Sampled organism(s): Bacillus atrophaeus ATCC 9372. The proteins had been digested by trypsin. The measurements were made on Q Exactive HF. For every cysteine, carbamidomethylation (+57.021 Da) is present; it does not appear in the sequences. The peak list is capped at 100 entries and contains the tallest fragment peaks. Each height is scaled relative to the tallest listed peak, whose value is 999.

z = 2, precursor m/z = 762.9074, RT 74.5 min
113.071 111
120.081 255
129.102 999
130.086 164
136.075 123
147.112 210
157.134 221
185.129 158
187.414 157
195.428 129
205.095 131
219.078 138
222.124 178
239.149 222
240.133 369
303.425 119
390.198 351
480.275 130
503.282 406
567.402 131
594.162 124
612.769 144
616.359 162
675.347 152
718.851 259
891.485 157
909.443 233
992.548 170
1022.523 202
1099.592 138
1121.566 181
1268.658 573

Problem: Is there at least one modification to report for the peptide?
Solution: No, none to report.

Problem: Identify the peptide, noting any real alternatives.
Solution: KQFETFQILNEK
Probability: 99%

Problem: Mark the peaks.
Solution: {"120.081": "Imm-F", "129.102": "y1-H2O", "130.086": "y1-NH3", "147.112": "y1", "239.149": "b2-H2O", "240.133": "b2-NH3", "390.198": "y3", "503.282": "y4", "616.359": "y5", "891.485": "y7", "909.443": "b7", "992.548": "y8", "1022.523": "b8", "1121.566": "y9", "1268.658": "y10"}